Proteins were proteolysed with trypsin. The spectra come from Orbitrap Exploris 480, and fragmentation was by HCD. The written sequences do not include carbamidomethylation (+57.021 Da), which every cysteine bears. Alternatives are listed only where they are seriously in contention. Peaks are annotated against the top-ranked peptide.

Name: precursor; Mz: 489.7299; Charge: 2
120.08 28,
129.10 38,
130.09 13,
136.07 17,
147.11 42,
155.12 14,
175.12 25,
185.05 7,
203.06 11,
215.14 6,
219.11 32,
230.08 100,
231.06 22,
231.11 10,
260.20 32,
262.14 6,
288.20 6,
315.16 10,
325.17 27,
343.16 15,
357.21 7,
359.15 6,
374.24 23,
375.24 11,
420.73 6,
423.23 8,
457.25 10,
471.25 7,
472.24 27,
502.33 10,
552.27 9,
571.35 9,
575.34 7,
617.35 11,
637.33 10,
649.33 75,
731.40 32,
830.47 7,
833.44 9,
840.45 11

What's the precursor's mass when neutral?
That works out to 977.445 Da: (m/z − 1.00728) × 2.

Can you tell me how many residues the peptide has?
Number of residues: 8.

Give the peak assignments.
y1 +R 175.12 | y3 +TF 423.23 | y4 +E 552.27 | y5 +P 649.33 | y5^2 325.17 | b2 +DD 231.06 | a2 203.06 | imm F 120.08

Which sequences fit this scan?
DDVPETFR - confident